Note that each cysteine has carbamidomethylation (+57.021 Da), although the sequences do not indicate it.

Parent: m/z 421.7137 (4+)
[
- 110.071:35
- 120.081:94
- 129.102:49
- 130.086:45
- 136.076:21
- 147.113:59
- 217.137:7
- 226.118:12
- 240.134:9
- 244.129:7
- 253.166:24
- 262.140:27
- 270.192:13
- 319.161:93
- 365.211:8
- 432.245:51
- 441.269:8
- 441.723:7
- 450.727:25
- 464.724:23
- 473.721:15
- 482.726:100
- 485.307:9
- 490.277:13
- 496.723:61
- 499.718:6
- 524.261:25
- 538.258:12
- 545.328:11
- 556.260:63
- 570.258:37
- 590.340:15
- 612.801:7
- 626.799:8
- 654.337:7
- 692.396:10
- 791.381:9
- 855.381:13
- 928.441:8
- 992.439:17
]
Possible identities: {"LRYGM(+15.99)W(+31.99)HFLLGDK": "good, 90%"}
Bond coverage: 10 of 12; From protein: NADH dehydrogenase [ubiquinone] 1 alpha subcomplex subunit 10, mitochondrial (NDUFA10, O95299); Location: 36-48; Species: Homo sapiens; Order not fixed by the main ion series: L1-R2, Y3-G4
Identified fragments: immonium H 110.071; immonium F 120.081; y1-H2O 129.102; y1-NH3 130.086; immonium Y 136.076; y1 147.113; y2-H2O 244.129; b2-NH3 253.166; y2 262.140; b2 270.192; y3 319.161; y4 432.245; b4 490.277; b7 2+ 496.723; y8 2+ 524.261; y5 545.328; b8 2+ 570.258; b9 2+ 626.799; y6 692.396; b6-CH4SO 791.381; b6 855.381; b7-CH4SO 928.441; b7 992.439

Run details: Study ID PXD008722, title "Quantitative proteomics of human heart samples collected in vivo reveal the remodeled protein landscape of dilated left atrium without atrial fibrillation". The sample derives from Homo sapiens. Experimental condition: material: right atrium biopsy; clinical group: mitral valve regurgitation; fraction: 6. Protease used: trypsin. Spectra were acquired by HCD fragmentation; the instrument was Q Exactive.